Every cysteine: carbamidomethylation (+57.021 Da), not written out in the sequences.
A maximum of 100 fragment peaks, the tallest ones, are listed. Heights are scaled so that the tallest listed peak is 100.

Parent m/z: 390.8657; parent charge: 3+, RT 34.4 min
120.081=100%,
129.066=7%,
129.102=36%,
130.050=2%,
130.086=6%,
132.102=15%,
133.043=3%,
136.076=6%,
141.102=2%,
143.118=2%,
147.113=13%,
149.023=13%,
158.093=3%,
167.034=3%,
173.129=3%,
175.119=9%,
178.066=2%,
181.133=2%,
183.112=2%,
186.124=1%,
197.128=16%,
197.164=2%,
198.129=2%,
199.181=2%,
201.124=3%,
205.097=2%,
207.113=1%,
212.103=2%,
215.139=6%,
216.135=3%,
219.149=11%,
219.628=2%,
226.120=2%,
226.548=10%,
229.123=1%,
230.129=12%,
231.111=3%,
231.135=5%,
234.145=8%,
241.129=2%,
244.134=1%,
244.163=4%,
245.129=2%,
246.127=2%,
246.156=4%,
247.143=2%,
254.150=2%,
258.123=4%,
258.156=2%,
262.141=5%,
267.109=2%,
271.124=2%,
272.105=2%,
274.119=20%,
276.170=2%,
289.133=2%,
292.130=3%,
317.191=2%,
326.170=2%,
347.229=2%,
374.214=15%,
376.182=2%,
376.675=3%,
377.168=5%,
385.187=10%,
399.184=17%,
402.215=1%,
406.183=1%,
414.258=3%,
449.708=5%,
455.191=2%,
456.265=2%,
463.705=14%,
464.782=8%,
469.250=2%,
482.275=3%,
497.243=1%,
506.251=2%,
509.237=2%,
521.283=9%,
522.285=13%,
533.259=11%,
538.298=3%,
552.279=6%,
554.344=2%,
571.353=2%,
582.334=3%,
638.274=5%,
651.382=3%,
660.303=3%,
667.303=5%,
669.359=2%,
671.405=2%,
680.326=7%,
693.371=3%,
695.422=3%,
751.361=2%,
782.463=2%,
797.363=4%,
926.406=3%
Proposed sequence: CKLEEHEIL
Probability correct: 65%
Lower-ranked matches: something else (35%)
Measured neutral mass: 1169.575 Da
Peak assignments:
y1: 132.10
a1: 133.04
y4-H2O++: 247.14
b2-H2O: 271.12
b2-NH3: 272.11
b2: 289.13
y6-H2O++: 376.18
y6++: 385.19
b6++: 399.18
b3: 402.22
b7-NH3++: 455.19
b7++: 463.71
b5: 660.30
y6-H2O: 751.36
b6: 797.36
b7: 926.41

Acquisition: Species sampled: Fervidobacterium pennivorans DSM 9078. Recorded for this sample: strain: DSM 9078; genome: CP003260. Cleavage enzyme: trypsin. Instrument used: Orbitrap Exploris 480.